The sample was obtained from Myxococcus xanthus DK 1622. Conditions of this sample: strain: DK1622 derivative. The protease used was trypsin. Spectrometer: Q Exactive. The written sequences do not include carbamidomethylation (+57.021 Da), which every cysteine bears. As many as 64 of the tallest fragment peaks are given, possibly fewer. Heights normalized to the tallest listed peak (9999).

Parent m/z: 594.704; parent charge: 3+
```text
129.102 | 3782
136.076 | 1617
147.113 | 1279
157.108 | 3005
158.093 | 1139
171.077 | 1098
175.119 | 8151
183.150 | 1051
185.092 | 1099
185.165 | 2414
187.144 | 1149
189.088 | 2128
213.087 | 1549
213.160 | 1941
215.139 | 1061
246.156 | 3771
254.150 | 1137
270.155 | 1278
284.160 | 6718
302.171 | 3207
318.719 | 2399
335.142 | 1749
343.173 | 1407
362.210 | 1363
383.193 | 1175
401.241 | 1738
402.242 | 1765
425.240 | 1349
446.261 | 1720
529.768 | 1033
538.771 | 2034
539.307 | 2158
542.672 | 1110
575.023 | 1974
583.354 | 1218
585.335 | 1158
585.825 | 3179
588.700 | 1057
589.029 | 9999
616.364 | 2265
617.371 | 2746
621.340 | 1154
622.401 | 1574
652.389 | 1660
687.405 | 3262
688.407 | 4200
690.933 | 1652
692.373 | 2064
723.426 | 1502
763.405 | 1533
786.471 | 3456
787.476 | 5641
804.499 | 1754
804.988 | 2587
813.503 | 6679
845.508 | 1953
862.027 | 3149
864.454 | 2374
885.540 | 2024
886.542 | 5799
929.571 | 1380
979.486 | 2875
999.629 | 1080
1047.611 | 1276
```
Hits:
1. RPLLRVPNLAIHLNR, 0.99
Modifications: none | Theoretical neutral mass: 1781.0900 Da | Protein: M18 family aminopeptidase (MXAN_2382, Q1D9S1) | Residues whose order the peaks leave open: P2-R5, P7-L9, L13-N14
Peak assignments:
```text
129.102 | 3782 = unknown
136.076 | 1617 = unknown
147.113 | 1279 = unknown
157.108 | 3005 = y(1)-H2O
158.093 | 1139 = y(1)-NH3
171.077 | 1098 = unknown
175.119 | 8151 = y(1)
183.150 | 1051 = unknown
185.092 | 1099 = unknown
185.165 | 2414 = unknown
187.144 | 1149 = unknown
189.088 | 2128 = unknown
213.087 | 1549 = unknown
213.160 | 1941 = unknown
215.139 | 1061 = unknown
246.156 | 3771 = unknown
254.150 | 1137 = unknown
270.155 | 1278 = y(4)^2
284.160 | 6718 = unknown
302.171 | 3207 = unknown
318.719 | 2399 = b(5)^2
335.142 | 1749 = unknown
343.173 | 1407 = unknown
362.210 | 1363 = y(6)^2
383.193 | 1175 = unknown
401.241 | 1738 = unknown
402.242 | 1765 = y(3)
425.240 | 1349 = unknown
446.261 | 1720 = unknown
529.768 | 1033 = unknown
538.771 | 2034 = unknown
539.307 | 2158 = y(4)
542.672 | 1110 = y(14)^3
575.023 | 1974 = unknown
583.354 | 1218 = unknown
585.335 | 1158 = unknown
585.825 | 3179 = unknown
588.700 | 1057 = parent-H2O^3
589.029 | 9999 = parent-NH3^3
616.364 | 2265 = unknown
617.371 | 2746 = unknown
621.340 | 1154 = unknown
622.401 | 1574 = b(11)^2
652.389 | 1660 = y(5)
687.405 | 3262 = unknown
688.407 | 4200 = unknown
690.933 | 1652 = b(12)^2
692.373 | 2064 = unknown
723.426 | 1502 = y(6)
763.405 | 1533 = unknown
786.471 | 3456 = unknown
787.476 | 5641 = unknown
804.499 | 1754 = b(14)^2
804.988 | 2587 = y(14)-NH3^2
813.503 | 6679 = y(14)^2
845.508 | 1953 = unknown
862.027 | 3149 = unknown
864.454 | 2374 = unknown
885.540 | 2024 = unknown
886.542 | 5799 = unknown
929.571 | 1380 = b(8)-NH3
979.486 | 2875 = unknown
999.629 | 1080 = unknown
1047.611 | 1276 = y(9)
```
Probable second peptide in the scan: STIVVAGIGIEK (2+), giving y(1) 147.113, b(2) 189.088, b(3) 302.171, b(4) 401.241, y(4) 446.261, y(6) 616.364, y(7) 687.405, y(8) 786.471, y(9) 885.540